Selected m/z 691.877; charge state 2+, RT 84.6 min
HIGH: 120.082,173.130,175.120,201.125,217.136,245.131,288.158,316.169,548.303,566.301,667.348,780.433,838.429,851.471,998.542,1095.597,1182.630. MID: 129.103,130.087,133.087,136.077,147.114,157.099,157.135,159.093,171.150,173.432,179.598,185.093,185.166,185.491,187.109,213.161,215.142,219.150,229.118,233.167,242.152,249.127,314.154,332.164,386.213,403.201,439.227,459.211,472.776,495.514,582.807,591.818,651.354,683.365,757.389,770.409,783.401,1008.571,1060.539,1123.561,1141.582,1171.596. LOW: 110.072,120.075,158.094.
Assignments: 120.08: imm. F, 136.08: imm. Y, 157.10: int(SP-CO), 158.09: y1-NH3, 173.13: a2, 175.12: y1, 185.09: int(SP), 201.13: b2, 215.14: int(IT), 217.14: int(PF-CO), 245.13: int(PF), 288.16: b3, 314.15: int(SPF-H2O), 316.17: int(PFA), 332.16: int(SPF), 403.20: int(SPFA), 548.30: y9^2, 566.30: y4, 582.81: y10-H2O^2, 591.82: y10^2, 667.35: y5, 683.37: p-NH3^2, 780.43: y6, 851.47: y7, 998.54: y8, 1095.60: y9, 1182.63: y10
Top candidate: SLSPFAITYLDR
Reliability: very high, 99%
Formula: C64H99N15O19; Monoisotopic mass: 1381.7242 Da; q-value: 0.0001; Protein match: Transmembrane protein 214 (TMEM214, Q6NUQ4); Position in protein: 289-300; Protein's organism: Homo sapiens

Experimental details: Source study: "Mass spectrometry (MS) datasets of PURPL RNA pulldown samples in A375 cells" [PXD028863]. Sample species: Homo sapiens. Sample details: strain: A375; material: cell lysate; treatment: RNA pulldown bait PURPL RNA; extract: RNA pulldown, in-gel trypsin digest. The protease used was trypsin. Setup: Orbitrap Fusion, HCD.